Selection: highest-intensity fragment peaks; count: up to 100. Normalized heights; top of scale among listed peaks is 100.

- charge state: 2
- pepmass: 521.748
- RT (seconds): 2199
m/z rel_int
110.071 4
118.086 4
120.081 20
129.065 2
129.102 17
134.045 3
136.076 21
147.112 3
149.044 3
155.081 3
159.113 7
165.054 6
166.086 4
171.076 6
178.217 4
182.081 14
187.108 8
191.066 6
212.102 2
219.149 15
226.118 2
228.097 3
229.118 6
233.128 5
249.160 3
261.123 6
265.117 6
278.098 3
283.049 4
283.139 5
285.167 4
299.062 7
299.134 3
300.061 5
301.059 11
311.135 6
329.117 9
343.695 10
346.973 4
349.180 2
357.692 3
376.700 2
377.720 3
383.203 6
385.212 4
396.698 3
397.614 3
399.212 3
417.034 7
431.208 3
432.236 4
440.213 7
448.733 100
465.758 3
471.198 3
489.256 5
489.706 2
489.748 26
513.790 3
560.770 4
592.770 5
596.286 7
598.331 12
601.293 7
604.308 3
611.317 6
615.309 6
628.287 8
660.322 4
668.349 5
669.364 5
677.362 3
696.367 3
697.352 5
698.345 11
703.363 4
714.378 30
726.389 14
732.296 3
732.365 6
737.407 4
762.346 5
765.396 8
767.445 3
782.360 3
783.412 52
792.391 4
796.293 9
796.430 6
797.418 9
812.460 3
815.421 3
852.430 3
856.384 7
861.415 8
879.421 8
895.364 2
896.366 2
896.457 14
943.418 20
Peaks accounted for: y1 +Y = 182.081, y2 +M[Oxidation] = 329.117, y7 = 856.384, y8 +S = 943.418, b2 +VS = 187.108, b6 = 601.293, b7 +L = 714.378, b7^2 = 357.692, b8 +M[Oxidation] = 861.415, b8^2 = 431.208, y2-CH4SO = 265.117, y6-CH4SO = 677.362, y7-CH4SO = 792.391, y8-CH4SO = 879.421, b7-H2O = 696.367, b7-NH3 = 697.352, b7-NH3^2 = 349.180, b8-CH4SO = 797.418, a2 = 159.113, precursor-CH4SO^2 = 489.748, imm. Y = 136.076
What it could be:
1. VSDKGNLM[Oxidation]Y: near certain
Formula: C44H71N11O16S
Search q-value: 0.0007
From protein: Glutamate receptor ionotropic, NMDA 2A (GRIN2A, Q12879)
Order not fixed by the main ion series: D3-N6

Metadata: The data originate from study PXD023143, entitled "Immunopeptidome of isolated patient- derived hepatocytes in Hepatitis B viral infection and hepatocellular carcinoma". Taxon: Homo sapiens. Sample conditions: extract: HLA-I bound peptides (immunoprecipitation). No protease was used to prepare these peptides. Instrument = Orbitrap Fusion Lumos; fragmentation = HCD.